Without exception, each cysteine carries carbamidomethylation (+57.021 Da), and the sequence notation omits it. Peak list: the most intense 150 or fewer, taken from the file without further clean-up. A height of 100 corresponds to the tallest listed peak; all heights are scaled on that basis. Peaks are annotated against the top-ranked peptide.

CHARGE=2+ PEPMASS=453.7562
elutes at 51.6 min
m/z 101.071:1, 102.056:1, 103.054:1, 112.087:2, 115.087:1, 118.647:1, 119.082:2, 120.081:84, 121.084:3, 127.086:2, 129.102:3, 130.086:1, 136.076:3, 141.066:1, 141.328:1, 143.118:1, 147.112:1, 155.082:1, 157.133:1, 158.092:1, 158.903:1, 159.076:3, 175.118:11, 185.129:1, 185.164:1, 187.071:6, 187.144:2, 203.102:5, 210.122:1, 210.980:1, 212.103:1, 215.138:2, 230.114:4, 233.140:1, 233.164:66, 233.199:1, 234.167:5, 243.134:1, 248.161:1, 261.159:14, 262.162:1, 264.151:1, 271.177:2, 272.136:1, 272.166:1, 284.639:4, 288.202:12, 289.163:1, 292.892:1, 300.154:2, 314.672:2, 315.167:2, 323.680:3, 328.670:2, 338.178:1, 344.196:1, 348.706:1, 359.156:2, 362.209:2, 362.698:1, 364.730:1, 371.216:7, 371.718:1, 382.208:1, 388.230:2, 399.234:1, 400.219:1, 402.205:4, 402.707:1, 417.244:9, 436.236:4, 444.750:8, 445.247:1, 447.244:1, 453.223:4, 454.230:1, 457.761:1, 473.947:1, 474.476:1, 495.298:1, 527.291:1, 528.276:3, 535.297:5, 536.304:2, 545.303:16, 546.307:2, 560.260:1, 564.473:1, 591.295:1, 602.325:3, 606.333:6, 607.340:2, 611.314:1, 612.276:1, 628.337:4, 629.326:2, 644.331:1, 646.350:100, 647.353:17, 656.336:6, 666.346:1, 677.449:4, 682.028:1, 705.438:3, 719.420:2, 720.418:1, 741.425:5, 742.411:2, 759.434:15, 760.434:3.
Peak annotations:
- 101.071: Q immonium
- 102.056: E immonium
- 112.087: R-NH3 immonium
- 120.081: F immonium
- 121.084: F immonium isotope
- 158.092: y1-NH3+
- 175.118: y1+
- 187.144: internal-LT-CO
- 212.103: internal-TQ-H2O
- 215.138: internal-LT
- 230.114: internal-TQ
- 233.164: a2+
- 234.167: a2+ isotope
- 243.134: internal-EL
- 261.159: b2+
- 262.162: b2+ isotope
- 264.151: y4-H2O++
- 271.177: y2-NH3+
- 288.202: y2+
- 314.672: y5-H2O++
- 315.167: y5-NH3++
- 323.680: y5++
- 344.196: b3-H2O+
- 359.156: internal-TQE
- 362.209: b3+
- 371.216: y6-H2O++
- 371.718: y6-H2O++ isotope
- 399.234: y3-H2O+
- 400.219: y3-NH3+
- 417.244: y3+
- 444.750: parent-H2O++
- 527.291: y4-H2O+
- 528.276: y4-NH3+
- 545.303: y4+
- 546.307: y4+ isotope
- 628.337: y5-H2O+
- 629.326: y5-NH3+
- 646.350: y5+
- 647.353: y5+ isotope
- 741.425: y6-H2O+
- 742.411: y6-NH3+
- 759.434: y6+
- 760.434: y6+ isotope
Likeliest peptide: FLTQELR
Conf.: near certain
Lower-ranked matches: none in contention
Modified residues: none | Calculated mass: 905.4971 Da | Share of listed intensity explained: 77% | Bonds covered: 6 of 6 | Observed mass: 905.498 Da | Order not shown by the fragments: none

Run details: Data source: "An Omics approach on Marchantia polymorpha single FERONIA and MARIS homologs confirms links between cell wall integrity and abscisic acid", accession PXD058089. Organism: Marchantia polymorpha. The peptides result from digestion with trypsin. Instrument used: Q Exactive Plus. Fragmentation used: HCD.